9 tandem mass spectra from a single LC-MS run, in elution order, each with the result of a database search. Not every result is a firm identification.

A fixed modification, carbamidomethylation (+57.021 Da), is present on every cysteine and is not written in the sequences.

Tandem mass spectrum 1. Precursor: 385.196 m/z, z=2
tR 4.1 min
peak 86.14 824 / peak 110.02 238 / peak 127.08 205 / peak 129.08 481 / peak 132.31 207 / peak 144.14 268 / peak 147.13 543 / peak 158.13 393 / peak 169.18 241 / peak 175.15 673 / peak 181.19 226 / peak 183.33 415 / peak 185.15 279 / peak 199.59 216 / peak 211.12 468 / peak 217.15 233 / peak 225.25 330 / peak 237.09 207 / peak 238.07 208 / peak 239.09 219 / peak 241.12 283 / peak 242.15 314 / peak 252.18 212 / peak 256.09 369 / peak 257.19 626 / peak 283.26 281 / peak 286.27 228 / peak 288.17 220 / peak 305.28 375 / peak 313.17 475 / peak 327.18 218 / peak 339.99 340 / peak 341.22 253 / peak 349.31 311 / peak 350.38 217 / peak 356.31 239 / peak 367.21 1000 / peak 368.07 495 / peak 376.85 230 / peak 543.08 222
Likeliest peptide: unidentified
Neutral mass: 768.377 Da

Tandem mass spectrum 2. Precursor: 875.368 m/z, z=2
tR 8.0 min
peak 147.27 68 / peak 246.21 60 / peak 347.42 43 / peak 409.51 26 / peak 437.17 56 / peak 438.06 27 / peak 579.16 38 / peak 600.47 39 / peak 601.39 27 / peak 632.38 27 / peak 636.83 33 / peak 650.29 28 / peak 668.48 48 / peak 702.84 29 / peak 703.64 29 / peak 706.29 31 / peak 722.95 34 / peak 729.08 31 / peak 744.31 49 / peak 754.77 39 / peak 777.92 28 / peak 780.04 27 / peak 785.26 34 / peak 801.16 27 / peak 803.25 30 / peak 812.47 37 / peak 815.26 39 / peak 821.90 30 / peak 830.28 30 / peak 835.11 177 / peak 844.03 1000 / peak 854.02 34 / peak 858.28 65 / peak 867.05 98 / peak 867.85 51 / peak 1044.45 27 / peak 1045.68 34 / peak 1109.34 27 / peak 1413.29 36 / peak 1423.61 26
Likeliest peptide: unassigned
Neutral mass: 1748.721 Da

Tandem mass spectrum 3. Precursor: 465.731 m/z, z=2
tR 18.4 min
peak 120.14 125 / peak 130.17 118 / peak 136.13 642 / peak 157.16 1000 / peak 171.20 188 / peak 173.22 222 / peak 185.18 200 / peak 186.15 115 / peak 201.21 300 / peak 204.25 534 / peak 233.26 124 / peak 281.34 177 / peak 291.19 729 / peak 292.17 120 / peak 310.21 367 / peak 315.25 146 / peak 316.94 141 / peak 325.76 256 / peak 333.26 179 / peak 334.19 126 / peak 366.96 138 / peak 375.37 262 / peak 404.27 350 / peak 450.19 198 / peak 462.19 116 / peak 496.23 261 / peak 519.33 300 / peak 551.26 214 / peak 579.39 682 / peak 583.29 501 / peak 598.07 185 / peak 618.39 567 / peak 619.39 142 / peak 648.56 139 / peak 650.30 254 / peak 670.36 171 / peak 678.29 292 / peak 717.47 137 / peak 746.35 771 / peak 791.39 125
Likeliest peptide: ALYSYEGK (0.90)
Theoretical neutral mass: 929.4494 Da
Bonds covered: 5 of 7
Source protein: E3 ubiquitin-protein ligase SH3RF3 (SH3RF3, Q8TEJ3)
Protein positions: 201-208
Protein's organism: Homo sapiens
Neutral mass: 929.447 Da
Residues the ladder does not order: A1-L2, G7-K8
Identified fragments:
peak 120.14 125 ? / peak 130.17 118 y1-NH3 / peak 136.13 642 immonium Y / peak 157.16 1000 a2 / peak 171.20 188 ? / peak 173.22 222 ? / peak 185.18 200 b2 / peak 186.15 115 ? / peak 201.21 300 ? / peak 204.25 534 y2 / peak 233.26 124 ? / peak 281.34 177 ? / peak 291.19 729 ? / peak 292.17 120 ? / peak 310.21 367 ? / peak 315.25 146 ? / peak 316.94 141 ? / peak 325.76 256 ? / peak 333.26 179 y3 / peak 334.19 126 ? / peak 366.96 138 ? / peak 375.37 262 ? / peak 404.27 350 ? / peak 450.19 198 ? / peak 462.19 116 ? / peak 496.23 261 y4 / peak 519.33 300 ? / peak 551.26 214 ? / peak 579.39 682 ? / peak 583.29 501 y5 / peak 598.07 185 ? / peak 618.39 567 ? / peak 619.39 142 ? / peak 648.56 139 ? / peak 650.30 254 ? / peak 670.36 171 ? / peak 678.29 292 ? / peak 717.47 137 ? / peak 746.35 771 y6 / peak 791.39 125 ?

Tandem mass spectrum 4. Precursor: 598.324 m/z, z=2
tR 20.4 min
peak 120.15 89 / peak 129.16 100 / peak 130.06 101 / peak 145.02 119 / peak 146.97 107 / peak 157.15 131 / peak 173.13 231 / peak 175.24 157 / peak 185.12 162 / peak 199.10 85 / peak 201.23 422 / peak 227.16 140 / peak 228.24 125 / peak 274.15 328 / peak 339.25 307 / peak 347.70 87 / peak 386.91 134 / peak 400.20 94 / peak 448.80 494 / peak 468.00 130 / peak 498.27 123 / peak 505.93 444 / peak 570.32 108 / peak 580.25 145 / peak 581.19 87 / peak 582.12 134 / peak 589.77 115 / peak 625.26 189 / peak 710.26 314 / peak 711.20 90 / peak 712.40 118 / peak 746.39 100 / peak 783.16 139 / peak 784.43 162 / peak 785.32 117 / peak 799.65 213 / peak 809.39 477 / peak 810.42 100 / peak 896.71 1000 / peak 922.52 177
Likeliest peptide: SIVPSSPQPQR (0.98)
Theoretical neutral mass: 1194.6357 Da
Bonds covered: 7 of 10
Source protein: Stromal interaction molecule 2 (STIM2, Q9P246)
Protein positions: 518-528
Protein's organism: Homo sapiens
Neutral mass: 1194.633 Da
Residues the ladder does not order: S1-I2, P7-Q8, P9-Q10
Identified fragments:
peak 120.15 89 ? / peak 129.16 100 ? / peak 130.06 101 ? / peak 145.02 119 ? / peak 146.97 107 ? / peak 157.15 131 y1-H2O / peak 173.13 231 a2 / peak 175.24 157 y1 / peak 185.12 162 ? / peak 199.10 85 ? / peak 201.23 422 b2 / peak 227.16 140 ? / peak 228.24 125 ? / peak 274.15 328 ? / peak 339.25 307 ? / peak 347.70 87 ? / peak 386.91 134 ? / peak 400.20 94 y3 / peak 448.80 494 y8 2+ / peak 468.00 130 ? / peak 498.27 123 ? / peak 505.93 444 ? / peak 570.32 108 ? / peak 580.25 145 ? / peak 581.19 87 ? / peak 582.12 134 ? / peak 589.77 115 ? / peak 625.26 189 y5 / peak 710.26 314 ? / peak 711.20 90 ? / peak 712.40 118 y6 / peak 746.39 100 ? / peak 783.16 139 ? / peak 784.43 162 ? / peak 785.32 117 ? / peak 799.65 213 y7 / peak 809.39 477 ? / peak 810.42 100 ? / peak 896.71 1000 y8 / peak 922.52 177 ?

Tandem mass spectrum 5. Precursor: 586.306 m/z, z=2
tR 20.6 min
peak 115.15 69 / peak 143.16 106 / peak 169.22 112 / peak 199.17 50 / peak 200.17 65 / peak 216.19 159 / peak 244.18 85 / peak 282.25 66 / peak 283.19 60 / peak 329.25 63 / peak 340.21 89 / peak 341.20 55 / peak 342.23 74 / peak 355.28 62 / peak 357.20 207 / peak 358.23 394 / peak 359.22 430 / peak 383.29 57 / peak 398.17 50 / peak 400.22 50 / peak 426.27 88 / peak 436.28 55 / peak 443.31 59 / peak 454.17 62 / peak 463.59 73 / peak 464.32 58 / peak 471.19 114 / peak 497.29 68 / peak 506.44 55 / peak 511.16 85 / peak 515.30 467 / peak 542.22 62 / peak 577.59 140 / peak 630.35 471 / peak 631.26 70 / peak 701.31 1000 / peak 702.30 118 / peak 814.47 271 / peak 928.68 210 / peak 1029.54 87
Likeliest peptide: APGEAQFIPNK (0.35); or something unlisted (0.65)
Neutral mass: 1170.597 Da
Identified fragments:
peak 115.15 69 ? / peak 143.16 106 ? / peak 169.22 112 b2 / peak 199.17 50 ? / peak 200.17 65 ? / peak 216.19 159 ? / peak 244.18 85 y2-NH3 / peak 282.25 66 ? / peak 283.19 60 ? / peak 329.25 63 ? / peak 340.21 89 y3-H2O / peak 341.20 55 ? / peak 342.23 74 ? / peak 355.28 62 b4 / peak 357.20 207 ? / peak 358.23 394 y3 / peak 359.22 430 ? / peak 383.29 57 ? / peak 398.17 50 a5 / peak 400.22 50 ? / peak 426.27 88 b5 / peak 436.28 55 ? / peak 443.31 59 ? / peak 454.17 62 ? / peak 463.59 73 ? / peak 464.32 58 ? / peak 471.19 114 y4 / peak 497.29 68 ? / peak 506.44 55 ? / peak 511.16 85 ? / peak 515.30 467 ? / peak 542.22 62 ? / peak 577.59 140 prec-H2O 2+ / peak 630.35 471 ? / peak 631.26 70 ? / peak 701.31 1000 b7 / peak 702.30 118 b7 iso1 / peak 814.47 271 b8 / peak 928.68 210 ? / peak 1029.54 87 ?

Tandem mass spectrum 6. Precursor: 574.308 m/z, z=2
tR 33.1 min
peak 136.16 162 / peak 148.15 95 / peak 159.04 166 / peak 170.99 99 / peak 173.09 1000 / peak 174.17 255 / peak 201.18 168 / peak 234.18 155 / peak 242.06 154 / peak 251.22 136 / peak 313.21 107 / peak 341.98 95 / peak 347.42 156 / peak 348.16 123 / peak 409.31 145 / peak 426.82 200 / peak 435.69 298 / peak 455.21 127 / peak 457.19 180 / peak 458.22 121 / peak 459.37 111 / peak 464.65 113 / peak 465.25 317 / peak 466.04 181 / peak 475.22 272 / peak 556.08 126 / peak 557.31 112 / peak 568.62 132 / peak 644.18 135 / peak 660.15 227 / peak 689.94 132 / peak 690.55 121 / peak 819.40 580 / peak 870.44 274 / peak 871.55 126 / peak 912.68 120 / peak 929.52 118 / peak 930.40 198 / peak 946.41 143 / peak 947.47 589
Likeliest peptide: no peptide assigned
Neutral mass: 1146.601 Da

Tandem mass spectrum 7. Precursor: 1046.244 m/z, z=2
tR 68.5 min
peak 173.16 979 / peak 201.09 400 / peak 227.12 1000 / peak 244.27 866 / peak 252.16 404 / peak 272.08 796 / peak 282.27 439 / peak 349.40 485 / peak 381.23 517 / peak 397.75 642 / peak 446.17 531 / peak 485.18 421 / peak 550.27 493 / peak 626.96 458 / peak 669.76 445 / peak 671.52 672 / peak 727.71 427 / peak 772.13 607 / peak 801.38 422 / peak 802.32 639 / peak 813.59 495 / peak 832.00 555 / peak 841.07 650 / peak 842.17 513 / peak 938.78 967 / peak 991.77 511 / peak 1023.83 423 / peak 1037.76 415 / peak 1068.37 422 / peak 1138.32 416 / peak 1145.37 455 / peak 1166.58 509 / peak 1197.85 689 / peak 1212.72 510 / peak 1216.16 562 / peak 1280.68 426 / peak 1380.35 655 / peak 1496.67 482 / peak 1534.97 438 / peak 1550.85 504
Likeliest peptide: unknown
Neutral mass: 2090.473 Da

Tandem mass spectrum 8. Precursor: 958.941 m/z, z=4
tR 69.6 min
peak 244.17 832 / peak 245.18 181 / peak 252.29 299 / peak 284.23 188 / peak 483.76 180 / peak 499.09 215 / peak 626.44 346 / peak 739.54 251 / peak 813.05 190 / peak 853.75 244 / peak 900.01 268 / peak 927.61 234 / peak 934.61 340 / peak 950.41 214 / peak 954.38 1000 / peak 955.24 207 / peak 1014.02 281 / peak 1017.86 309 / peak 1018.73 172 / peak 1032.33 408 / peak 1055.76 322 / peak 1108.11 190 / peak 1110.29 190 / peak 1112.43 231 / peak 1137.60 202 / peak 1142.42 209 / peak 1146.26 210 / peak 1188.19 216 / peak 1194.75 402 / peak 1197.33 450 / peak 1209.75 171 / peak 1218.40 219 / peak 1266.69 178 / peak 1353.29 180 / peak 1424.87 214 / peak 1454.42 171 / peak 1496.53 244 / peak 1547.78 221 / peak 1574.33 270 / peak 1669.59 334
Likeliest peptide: unknown
Neutral mass: 3831.735 Da

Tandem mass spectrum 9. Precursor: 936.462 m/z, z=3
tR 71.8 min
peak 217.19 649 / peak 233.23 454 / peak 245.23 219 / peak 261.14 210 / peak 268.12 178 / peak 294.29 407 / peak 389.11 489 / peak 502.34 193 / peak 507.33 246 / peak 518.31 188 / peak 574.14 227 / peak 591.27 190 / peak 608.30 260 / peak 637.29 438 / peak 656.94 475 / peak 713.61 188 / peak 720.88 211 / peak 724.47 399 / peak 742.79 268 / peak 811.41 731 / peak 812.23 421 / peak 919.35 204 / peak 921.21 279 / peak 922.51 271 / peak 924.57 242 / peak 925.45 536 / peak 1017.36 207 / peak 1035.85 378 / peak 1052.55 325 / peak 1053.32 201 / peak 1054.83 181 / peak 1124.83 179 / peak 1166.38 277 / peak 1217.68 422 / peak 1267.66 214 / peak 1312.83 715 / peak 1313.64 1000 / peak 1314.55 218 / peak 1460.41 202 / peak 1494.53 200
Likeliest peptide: no confident match
Neutral mass: 2806.364 Da

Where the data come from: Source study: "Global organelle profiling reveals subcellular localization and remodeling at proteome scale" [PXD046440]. Species in the dataset: Homo sapiens and Human coronavirus OC43. Experimental condition: strain: HEK293; material: cells. Proteolysis was carried out with trypsin. MS instrument: Orbitrap Fusion Lumos | fragmentation: HCD. Fragment m/z values are accurate only to about 0.5.